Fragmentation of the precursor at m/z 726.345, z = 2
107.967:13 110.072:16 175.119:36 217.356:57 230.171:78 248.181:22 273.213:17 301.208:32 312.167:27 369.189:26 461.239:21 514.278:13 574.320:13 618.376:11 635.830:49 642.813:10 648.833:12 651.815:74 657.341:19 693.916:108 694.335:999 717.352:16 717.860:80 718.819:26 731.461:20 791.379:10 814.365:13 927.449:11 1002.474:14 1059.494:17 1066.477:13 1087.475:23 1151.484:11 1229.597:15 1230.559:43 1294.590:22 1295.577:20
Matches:
  (+229.16)-AC(+57.02)LGC(+57.02)M(+15.99)GAGPGR	probable
Mods: a TMT 6/10/11-plex tag on the N-terminus, carbamidomethylation on C2, carbamidomethylation on C5 and oxidation on M6
Chemical formula: C54[13C]4H99N18[15N]O18S3
Calculated monoisotopic mass: 1450.6682 Da
Backbone bonds with an ion: 7 of 11
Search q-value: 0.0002
Protein: Protein disulfide isomerase Creld1 (Creld1, Q4V7F2)
Residues: 277-288
Taxon: Rattus norvegicus
Observed mass: 1450.675 Da
Residues whose order the peaks leave open: G4-C5, G7-A8, G9-G11
Assigned peaks: y(1)+ 175.119, y(6)+ 514.278, y(11)+ 1151.484, b(1)+ 301.208, b(2)+ 461.239, b(3)+ 574.320, b(5)+ 791.379, b(8)+ 1066.477, y(3)-NH3+ 312.167, y(4)-NH3+ 369.189, y(9)-CH4SO+ 814.365, y(10)-CH4SO+ 927.449, y(11)-CH4SO+ 1087.475, b(8)-CH4SO+ 1002.474, b(9)-CH4SO+ 1059.494, a(1)+ 273.213, intact tag 230.171

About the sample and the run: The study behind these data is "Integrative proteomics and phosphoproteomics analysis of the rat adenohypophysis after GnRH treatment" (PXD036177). Taxonomy: Rattus norvegicus. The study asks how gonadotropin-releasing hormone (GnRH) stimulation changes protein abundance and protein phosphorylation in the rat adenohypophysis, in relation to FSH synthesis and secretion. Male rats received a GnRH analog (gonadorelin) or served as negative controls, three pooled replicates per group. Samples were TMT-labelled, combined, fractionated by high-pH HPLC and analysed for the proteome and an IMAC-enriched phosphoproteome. Conditions of this sample: material: adenohypophysis; multiplexed conditions: negative control and GnRH (gonadorelin) treated. Peptides were produced with trypsin as the protease. Note that the data were acquired on Q Exactive HF with HCD fragmentation.